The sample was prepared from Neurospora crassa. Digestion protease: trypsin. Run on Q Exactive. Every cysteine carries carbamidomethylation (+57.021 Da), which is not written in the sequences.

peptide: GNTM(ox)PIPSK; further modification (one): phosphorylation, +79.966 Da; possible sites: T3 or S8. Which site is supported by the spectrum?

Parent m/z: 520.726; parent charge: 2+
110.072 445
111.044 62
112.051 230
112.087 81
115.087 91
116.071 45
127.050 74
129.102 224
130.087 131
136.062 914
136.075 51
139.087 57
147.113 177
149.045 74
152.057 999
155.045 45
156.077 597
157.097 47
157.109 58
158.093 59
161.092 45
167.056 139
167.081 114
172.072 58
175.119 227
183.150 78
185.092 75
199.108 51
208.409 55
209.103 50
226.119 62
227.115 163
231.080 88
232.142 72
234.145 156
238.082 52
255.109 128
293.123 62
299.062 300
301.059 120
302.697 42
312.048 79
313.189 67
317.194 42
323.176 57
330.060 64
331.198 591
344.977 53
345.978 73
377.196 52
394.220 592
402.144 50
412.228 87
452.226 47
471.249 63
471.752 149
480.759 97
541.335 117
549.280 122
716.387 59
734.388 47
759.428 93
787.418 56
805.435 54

Localized to T3: GNT(ph)M(ox)PIPSK. T3 accounts for y2 at 234.145, y3 at 331.198 and y5 at 541.335, which S8 cannot do.

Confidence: 99%
Annotated peaks: 147.113 [y1]; 234.145 [y2]; 331.198 [y3]; 541.335 [y5]; 172.072 [b2]; 129.102 [y1-H2O]; 130.087 [y1-NH3]; 313.189 [y3-H2O]; 155.045 [b2-NH3]; 255.109 [b3-H3PO4]; 402.144 [b4-H3PO4]